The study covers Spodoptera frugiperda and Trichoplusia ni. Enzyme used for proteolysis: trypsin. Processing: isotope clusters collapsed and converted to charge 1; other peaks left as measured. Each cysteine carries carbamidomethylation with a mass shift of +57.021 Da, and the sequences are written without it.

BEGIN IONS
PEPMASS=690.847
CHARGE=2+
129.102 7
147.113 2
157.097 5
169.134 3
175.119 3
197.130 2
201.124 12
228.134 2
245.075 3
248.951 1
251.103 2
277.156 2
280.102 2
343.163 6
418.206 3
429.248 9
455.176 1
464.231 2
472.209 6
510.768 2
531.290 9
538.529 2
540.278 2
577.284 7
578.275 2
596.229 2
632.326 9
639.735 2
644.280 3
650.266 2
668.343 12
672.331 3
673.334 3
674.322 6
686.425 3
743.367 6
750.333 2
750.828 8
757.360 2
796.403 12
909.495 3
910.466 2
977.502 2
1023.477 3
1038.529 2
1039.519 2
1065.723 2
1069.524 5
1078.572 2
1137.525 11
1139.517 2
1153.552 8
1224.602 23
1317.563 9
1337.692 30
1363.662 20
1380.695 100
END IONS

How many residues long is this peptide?
11 residues.

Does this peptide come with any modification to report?
Yes, the peptide is modified: carbamylation on the N-terminus.

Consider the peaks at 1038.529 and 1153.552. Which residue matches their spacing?
The peaks are 115.023 apart, matching aspartate (D) with residue mass 115.027.

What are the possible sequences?
1) (carb)-IADELQHINER (fairly confident, 85%)

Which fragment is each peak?
129.102 (a1+), 157.097 (b1+), 175.119 (y1+), 228.134 (b2+), 343.163 (b3+), 418.206 (y3+), 472.209 (b4+), 510.768 (y8-H2O++), 531.290 (y4+), 577.284 (y9++), 668.343 (y5+), 796.403 (y6+), 909.495 (y7+), 1038.529 (y8+), 1153.552 (y9+), 1224.602 (y10+), 1380.695 (p+)

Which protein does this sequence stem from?
SFRICE_018489 (SFRICE_018489, A0A2H1WMF4, Spodoptera frugiperda), residues 109 to 119 (not unique: other genes encoding it, 1).

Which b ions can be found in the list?
b1, b2, b3 and b4.